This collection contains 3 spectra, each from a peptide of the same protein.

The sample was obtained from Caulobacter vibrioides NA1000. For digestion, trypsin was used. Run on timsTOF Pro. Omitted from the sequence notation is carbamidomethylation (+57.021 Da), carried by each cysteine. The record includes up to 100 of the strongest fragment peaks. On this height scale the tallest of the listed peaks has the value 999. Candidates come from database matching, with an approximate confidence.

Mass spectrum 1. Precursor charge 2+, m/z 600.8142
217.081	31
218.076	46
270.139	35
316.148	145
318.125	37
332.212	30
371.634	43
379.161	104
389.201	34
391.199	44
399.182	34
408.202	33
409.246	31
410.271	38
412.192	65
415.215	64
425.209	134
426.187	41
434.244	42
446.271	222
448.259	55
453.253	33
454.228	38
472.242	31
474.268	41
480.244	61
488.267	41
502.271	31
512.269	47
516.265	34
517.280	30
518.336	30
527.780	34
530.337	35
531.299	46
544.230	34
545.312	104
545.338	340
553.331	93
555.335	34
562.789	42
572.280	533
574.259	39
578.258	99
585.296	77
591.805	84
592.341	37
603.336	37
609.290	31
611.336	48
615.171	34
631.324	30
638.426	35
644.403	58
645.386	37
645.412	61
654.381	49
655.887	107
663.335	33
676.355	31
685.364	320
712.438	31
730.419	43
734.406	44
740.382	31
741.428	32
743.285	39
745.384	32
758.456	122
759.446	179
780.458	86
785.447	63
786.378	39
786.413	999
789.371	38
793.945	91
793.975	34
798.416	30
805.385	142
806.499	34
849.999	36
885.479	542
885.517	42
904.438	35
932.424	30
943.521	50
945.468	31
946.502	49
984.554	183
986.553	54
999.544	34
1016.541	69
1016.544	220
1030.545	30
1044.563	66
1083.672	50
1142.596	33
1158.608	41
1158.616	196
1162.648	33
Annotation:
b(2)+: 217.081
b(3)+: 316.148
b(4)+: 415.215
y(3)+: 425.209
y(7)-H2O++: 434.244
a(5)+: 488.267
b(5)+: 516.265
y(4)+: 572.280
prec-H2O++: 591.805
b(6)-H2O+: 611.336
y(5)+: 685.364
y(6)+: 786.413
y(7)+: 885.479
y(8)+: 984.554
Candidate peptides: {"TDVVTLFYSR": "99%"}

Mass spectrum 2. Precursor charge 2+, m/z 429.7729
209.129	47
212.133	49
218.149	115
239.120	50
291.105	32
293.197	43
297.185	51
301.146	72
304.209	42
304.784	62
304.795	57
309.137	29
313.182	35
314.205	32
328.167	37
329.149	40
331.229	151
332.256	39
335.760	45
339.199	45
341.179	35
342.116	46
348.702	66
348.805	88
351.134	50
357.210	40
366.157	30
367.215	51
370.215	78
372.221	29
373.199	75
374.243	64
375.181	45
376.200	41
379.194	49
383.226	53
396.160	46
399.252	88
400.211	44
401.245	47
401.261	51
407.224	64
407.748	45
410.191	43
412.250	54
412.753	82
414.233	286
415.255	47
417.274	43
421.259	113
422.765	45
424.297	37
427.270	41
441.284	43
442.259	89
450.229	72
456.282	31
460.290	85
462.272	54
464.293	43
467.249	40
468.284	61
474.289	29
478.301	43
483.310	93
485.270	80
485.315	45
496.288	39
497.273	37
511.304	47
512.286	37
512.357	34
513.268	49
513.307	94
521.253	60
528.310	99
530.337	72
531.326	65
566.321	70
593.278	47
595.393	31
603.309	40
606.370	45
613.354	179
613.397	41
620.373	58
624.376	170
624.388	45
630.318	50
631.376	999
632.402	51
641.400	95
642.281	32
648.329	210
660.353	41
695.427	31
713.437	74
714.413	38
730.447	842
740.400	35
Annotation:
y(2)+: 218.149
y(3)-NH3+: 314.205
y(3)+: 331.229
y(7)-NH3++: 357.210
b(4)-NH3+: 383.226
internal-TAQL: 414.233
prec-NH3++: 421.259
y(4)-H2O+: 441.284
y(4)-NH3+: 442.259
y(5)-NH3+: 513.307
b(5)+: 528.310
y(5)+: 530.337
a(6)+: 613.397
b(6)-NH3+: 624.376
y(6)+: 631.376
b(6)+: 641.400
y(7)+: 730.447
Candidate peptides: {"KVTAQLAK": "95%"}

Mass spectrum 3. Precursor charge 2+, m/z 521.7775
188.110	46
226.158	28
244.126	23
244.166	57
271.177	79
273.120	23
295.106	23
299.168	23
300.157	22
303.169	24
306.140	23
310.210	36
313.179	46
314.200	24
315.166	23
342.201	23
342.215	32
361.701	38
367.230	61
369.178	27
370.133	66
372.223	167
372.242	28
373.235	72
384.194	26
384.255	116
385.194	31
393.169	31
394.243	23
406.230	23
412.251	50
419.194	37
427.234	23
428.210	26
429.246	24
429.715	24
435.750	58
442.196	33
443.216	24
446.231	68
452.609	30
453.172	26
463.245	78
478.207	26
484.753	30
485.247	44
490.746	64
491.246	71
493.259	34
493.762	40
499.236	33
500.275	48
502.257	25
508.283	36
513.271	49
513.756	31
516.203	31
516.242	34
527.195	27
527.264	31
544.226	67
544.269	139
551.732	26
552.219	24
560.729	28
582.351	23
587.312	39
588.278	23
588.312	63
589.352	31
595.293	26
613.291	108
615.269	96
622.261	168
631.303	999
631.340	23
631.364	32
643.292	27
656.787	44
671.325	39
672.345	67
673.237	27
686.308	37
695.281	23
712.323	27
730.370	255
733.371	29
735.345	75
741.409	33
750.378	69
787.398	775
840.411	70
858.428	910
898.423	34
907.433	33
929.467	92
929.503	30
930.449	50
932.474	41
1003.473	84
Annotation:
internal-GVS: 244.126
y(2)+: 244.166
internal-AAGV: 299.168
internal-AGVS: 315.166
y(4)+: 372.223
y(9)-H2O++: 385.194
b(5)-H2O+: 394.243
b(5)+: 412.251
y(10)++: 429.715
prec-NH3++: 513.271
y(6)+: 544.269
y(7)-H2O+: 613.291
y(7)+: 631.303
b(8)+: 671.325
y(8)+: 730.370
y(9)+: 787.398
y(10)-H2O+: 840.411
y(10)+: 858.428
y(11)+: 929.467
Candidate peptides: {"LAAGVSGDGAPK": "99%"}

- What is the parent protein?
  ATP synthase gamma chain (atpG, B8H5I1).

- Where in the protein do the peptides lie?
  LAAGVSGDGAPK (56-67), KVTAQLAK (123-130), TDVVTLFYSR (169-178).

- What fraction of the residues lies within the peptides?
  Out of 291 residues, 30; that is 10%.